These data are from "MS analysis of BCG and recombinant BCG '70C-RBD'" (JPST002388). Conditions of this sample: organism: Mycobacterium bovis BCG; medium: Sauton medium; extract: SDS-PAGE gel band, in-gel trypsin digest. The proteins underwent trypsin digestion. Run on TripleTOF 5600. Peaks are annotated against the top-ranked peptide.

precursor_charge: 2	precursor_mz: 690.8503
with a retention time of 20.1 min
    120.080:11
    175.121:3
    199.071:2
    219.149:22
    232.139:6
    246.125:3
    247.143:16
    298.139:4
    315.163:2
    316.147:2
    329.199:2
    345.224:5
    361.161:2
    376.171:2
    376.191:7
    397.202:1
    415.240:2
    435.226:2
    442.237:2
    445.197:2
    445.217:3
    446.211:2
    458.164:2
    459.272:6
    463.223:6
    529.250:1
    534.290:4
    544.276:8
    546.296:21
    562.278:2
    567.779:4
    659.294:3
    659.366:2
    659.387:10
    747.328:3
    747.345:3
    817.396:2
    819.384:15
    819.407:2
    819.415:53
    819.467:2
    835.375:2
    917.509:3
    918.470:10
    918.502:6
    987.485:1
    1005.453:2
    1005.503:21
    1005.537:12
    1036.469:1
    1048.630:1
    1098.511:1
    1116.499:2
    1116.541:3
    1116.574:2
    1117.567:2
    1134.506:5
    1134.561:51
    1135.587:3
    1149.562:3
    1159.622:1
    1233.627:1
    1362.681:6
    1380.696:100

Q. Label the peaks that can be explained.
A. 1380.696 p; 819.415 y7; 1134.561 y10; 219.149 a2; 1005.503 y9; 546.296 y5; 247.143 b2; 120.080 imm F; 659.387 y6; 918.470 y8; 544.276 b5-H2O; 376.191 b3; 463.223 b4; 459.272 y4; 232.139 y2; 345.224 y3; 534.290 a5; 567.779 y10(2+); 1149.562 b10; 175.121 y1; 1116.541 y10-H2O; 445.217 b4-H2O; 817.396 b7-H2O; 562.278 b5; 435.226 a4; 442.237 y4-NH3; 987.485 y9-H2O; 1036.469 b9; 1233.627 y11

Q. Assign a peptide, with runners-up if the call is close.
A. FVESVC(cam)LSNLGR
Confidence: 99%

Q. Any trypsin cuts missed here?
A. No, none.